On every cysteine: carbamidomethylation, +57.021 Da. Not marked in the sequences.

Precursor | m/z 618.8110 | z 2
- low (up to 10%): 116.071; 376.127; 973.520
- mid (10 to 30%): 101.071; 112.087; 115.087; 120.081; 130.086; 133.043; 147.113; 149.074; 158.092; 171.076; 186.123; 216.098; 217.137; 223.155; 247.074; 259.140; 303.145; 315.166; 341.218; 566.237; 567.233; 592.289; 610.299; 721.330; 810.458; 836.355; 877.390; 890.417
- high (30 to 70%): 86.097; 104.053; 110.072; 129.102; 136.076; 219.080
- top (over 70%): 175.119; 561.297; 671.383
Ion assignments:
86.097	imm L/I
104.053	imm M
112.087	imm R-NH3
136.076	imm Y
158.092	y1-NH3
175.119	y1
219.080	a2
247.074	b2
259.140	y2-NH3
561.297	y9++
566.237	b4
610.299	precursor-NH3++
671.383	y6
810.458	y7-NH3
890.417	b7
973.520	y8-NH3
Assignment: DMYRPLNATR
Chance of being right: 99%
Modifications: none; Calculated monoisotopic mass: 1235.6081 Da; Precursor mass error: -0.5 ppm; Explained intensity: 59%; Cleavages seen: 5 of 9; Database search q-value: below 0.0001; Order not shown by the fragments: Y3-R4, P5-N7, A8-T9

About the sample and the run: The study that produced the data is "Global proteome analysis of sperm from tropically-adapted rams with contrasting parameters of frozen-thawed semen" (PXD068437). Species sampled: Ovis aries. Conditions of this sample: strain: hair sheep. Protein cleavage by trypsin. Instrument | Q Exactive Plus.